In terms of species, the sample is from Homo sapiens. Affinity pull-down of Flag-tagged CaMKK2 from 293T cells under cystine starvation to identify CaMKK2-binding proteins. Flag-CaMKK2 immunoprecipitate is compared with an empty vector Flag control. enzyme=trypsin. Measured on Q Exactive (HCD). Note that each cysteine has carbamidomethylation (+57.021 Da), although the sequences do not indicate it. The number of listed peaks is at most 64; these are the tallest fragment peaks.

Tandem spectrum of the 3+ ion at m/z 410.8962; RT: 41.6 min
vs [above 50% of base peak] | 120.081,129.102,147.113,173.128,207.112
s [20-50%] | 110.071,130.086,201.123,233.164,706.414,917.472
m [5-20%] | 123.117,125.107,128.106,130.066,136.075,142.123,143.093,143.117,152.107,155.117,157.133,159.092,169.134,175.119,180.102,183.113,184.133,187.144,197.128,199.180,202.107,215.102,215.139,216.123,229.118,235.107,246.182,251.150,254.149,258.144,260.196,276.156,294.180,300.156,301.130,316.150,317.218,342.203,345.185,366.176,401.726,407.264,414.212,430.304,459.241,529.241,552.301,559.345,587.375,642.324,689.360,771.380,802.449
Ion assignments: y1+ (147.113) | y2+ (276.156) | y4+ (552.301) | y5+ (689.360) | y5++ (345.185) | y6+ (802.449) | y6++ (401.726) | y7+ (917.472) | y7++ (459.241) | b2+ (215.139) | y1-H2O+ (129.102) | y1-NH3+ (130.086) | y2-H2O+ (258.144) | y2-NH3++ (130.066) | b2-H2O+ (197.128) | a2+ (187.144) | int TVD (316.150) | int DLH (366.176) | int LHY (414.212) | int DLHY (529.241) | imm H (110.071) | imm Y (136.075)
Top hit: LTVDLHYLEK
Estimated confidence: confident
Alternatives: none found
PTMs: none
Monoisotopic mass: 1229.6656 Da
Mass error: +1.0 ppm
Intensity explained: 38%
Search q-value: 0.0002
Taxon: Homo sapiens